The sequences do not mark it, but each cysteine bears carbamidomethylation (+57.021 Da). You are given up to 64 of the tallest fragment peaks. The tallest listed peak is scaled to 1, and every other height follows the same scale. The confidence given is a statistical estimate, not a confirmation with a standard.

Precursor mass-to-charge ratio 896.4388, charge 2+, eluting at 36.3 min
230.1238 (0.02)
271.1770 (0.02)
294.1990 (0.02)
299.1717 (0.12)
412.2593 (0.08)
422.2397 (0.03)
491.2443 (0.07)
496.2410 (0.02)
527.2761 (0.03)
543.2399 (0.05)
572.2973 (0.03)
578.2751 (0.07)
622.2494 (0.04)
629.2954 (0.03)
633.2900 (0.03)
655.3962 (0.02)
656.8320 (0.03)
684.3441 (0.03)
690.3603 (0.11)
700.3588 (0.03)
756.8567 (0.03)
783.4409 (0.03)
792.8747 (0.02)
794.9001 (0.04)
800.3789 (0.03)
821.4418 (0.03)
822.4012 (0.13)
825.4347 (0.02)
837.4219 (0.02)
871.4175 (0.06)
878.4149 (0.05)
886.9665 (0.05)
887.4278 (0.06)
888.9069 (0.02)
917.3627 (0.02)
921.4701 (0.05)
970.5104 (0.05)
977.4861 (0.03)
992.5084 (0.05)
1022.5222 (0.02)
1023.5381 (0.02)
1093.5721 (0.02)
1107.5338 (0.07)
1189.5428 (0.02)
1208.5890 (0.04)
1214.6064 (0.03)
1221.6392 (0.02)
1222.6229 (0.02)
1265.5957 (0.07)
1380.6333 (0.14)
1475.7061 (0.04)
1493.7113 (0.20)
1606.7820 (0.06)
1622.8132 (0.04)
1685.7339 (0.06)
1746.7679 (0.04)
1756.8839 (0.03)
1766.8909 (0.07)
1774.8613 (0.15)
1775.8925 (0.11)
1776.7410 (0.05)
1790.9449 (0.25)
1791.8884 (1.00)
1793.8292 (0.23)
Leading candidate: NAILDGTDAVMLSGESAK (99%)
Molecular formula: C74H126N20O29S; Theoretical neutral mass: 1790.8720 Da; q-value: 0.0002; Species: Escherichia coli; Precursor neutral mass: 1790.863 Da; Specificity: one end was not made by the enzyme; Order taken from the database: N1-A2, M11-L12, G14-K18
Assignments: 491.2443 [y(5)], 578.2751 [y(6)], 822.4012 [y(8)], 921.4701 [y(9)], 992.5084 [y(10)], 1107.5338 [y(11)], 1208.5890 [y(12)], 1265.5957 [y(13)], 1380.6333 [y(14)], 1493.7113 [y(15)], 1606.7820 [y(16)], 299.1717 [b(3)], 412.2593 [b(4)], 527.2761 [b(5)], 800.3789 [b(8)], 871.4175 [b(9)], 1214.6064 [b(12)], 1475.7061 [y(15)-H2O], 794.9001 [y(16)-H2O 2+], 271.1770 [a(3)], 887.4278 [precursor-H2O 2+], 1791.8884 [precursor]

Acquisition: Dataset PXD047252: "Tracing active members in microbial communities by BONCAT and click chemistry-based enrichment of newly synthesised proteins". Species listed for the study: Saccharomyces cerevisiae and Escherichia coli str. K-12 substr. W3110. Sample details: extract: newly synthesised protein eluate (amino acid-blocked streptavidin beads). Peptides were generated by digestion with trypsin. Acquisition was done on Bruker Daltonics timsTOF series.